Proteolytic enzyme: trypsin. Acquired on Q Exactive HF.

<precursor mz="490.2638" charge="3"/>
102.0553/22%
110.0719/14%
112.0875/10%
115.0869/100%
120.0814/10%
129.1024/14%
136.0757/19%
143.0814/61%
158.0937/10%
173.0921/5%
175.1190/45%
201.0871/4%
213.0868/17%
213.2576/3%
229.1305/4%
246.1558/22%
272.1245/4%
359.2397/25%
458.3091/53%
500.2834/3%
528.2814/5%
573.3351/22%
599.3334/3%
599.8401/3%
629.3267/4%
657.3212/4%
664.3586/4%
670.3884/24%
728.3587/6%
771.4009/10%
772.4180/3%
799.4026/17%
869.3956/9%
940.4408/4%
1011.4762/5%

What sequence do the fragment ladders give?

Precursor m/z 490.2638, charge 3+, neutral mass 1467.770 Da.

The y series is read from the C-terminus and starts from water plus a proton (19.018):
y1 175.1190: +156.1012 = R
y2 246.1558: +71.0368 = A
y3 359.2397: +113.0839 = L/I
y4 458.3091: +99.0694 = V
y5 573.3351: +115.0260 = D
y6 670.3884: +97.0533 = P
From the final y ion to the whole peptide (MH+): 798.39 = a gap of unknown composition

From a start of one proton (1.007), the b ions read from the N-terminal end:
b2 143.0814: +142.0741 = tentatively A + A
b3 272.1245: +129.0431 = E
b 1011.4762: +739.3517 = a gap of unknown composition

b 272.1245 plus y 670.3884 differs from the neutral mass plus two protons by 527.27 = a gap of unknown composition

What the steps support is <gap 142.0741>E<gap 527.27>PDVLAR; they leave the rest open. Leu and Ile weigh the same, so both are written L.

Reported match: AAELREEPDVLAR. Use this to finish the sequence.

AA weighs 142.074, for the gap of 142.0741.
LREE weighs 527.270, for the gap of 527.27.
Its calculated mass is 1467.768 Da, and the precursor gives 1467.770.

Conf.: firm, 99%
Annotation:
mz,ion
102.06,imm E
112.09,imm R-NH3
115.09,a2
143.08,b2
158.09,y1-NH3
173.09,int. AE-CO
175.12,y1
201.09,int. AE
213.09,int. PD
229.13,y2-NH3
246.16,y2
272.12,b3
359.24,y3
458.31,y4
528.28,int. ELRE
573.34,y5
599.33,y10 2+
599.84,y10 2+ isotope
670.39,y6
1011.48,b9